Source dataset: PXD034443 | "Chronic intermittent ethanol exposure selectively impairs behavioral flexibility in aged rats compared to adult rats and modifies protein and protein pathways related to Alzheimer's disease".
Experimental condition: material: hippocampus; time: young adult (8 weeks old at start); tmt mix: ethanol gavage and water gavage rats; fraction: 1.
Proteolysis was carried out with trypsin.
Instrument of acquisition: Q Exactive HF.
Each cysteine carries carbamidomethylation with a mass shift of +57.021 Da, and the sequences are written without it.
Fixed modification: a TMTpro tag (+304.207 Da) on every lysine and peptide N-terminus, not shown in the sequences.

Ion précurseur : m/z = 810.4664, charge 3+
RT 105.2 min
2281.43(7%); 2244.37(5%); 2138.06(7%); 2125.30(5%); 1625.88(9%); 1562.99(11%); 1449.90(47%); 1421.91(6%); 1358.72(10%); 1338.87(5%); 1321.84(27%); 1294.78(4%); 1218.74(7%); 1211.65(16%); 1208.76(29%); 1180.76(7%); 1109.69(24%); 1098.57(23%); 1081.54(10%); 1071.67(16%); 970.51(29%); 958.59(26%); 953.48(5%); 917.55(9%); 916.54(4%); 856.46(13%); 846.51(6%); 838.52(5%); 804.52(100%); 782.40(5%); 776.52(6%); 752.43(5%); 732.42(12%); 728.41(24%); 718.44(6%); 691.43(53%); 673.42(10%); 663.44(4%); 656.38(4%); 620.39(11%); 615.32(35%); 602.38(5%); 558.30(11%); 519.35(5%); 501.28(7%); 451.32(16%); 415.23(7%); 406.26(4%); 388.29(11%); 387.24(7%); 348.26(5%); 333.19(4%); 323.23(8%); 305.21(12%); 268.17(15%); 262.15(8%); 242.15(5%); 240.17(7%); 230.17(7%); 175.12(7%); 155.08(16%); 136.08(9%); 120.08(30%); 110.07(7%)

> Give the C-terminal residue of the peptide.
Arginine, R.

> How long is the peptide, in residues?
Residue count: 21.

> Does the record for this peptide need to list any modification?
No reportable modification.

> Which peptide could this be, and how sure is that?
TLTALPGLFLQNQLGGPAASR
Est. probability: 99%

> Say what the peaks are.
120.08 imm. F, 155.08 int. PG, 175.12 y1, 242.15 int. LQ, 262.15 y2, 268.17 int. LPG, 305.21 cleaved tag, 333.19 y3, 406.26 b1, 415.23 int. PGLF, 501.28 y5, 519.35 b2, 558.30 y6, 602.38 b3-H2O, 615.32 y7, 620.39 b3, 656.38 int. PGLFLQ, 663.44 a4, 673.42 b4-H2O, 691.43 b4, 728.41 y8, 776.52 a5, 804.52 b5, 856.46 y9, 953.48 y10-NH3, 958.59 b7, 970.51 y10, 1071.67 b8, 1081.54 y11-NH3, 1098.57 y11, 1211.65 y12, 1218.74 b9, 1358.72 y13, 1625.88 y16